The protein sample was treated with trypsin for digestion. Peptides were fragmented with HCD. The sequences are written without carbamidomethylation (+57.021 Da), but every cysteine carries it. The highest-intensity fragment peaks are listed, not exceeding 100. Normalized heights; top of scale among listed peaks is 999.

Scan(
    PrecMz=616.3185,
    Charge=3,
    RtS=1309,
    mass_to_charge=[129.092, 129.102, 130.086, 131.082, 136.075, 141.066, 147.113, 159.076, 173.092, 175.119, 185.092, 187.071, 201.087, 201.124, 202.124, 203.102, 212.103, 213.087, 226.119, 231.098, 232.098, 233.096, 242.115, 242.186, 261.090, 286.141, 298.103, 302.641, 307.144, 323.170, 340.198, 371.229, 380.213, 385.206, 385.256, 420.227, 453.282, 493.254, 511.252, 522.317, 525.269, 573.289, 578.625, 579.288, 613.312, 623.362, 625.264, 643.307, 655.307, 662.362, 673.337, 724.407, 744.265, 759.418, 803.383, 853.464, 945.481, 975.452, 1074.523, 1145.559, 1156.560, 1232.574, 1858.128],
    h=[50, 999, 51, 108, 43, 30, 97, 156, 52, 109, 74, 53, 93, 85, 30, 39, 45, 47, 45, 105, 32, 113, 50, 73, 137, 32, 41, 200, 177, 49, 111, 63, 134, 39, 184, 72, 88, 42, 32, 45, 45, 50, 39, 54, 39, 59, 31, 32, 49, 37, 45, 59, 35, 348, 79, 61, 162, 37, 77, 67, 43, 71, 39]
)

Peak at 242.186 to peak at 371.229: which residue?
Between the peaks lies a gap of 129.043, matching glutamate (E), for which the residue mass is 129.043.

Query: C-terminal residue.
Lysine, written K.

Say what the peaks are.
129.102 -> y1-H2O, 130.086 -> y1-NH3, 147.113 -> y1, 242.186 -> b2, 307.144 -> y2, 323.170 -> y5-NH3(2+), 340.198 -> int. PNK, 371.229 -> b3, 380.213 -> y6(2+), 420.227 -> y3, 453.282 -> int. PNKI, 573.289 -> y10(2+), 578.625 -> y15(3+), 613.312 -> int. PNKIC, 662.362 -> y5, 673.337 -> y12(2+), 759.418 -> y6, 803.383 -> y14(2+), 945.481 -> y8, 1074.523 -> y9, 1145.559 -> y10

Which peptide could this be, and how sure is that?
LKEMLSAEGEPNKICK, probability 99%
Likely interfering peptide: SATEVAEGDMQTTHPIR (3+), giving 159.076 -> b2, 175.119 -> y1, 385.256 -> y3, 522.317 -> y4, 623.362 -> y5, 724.407 -> y6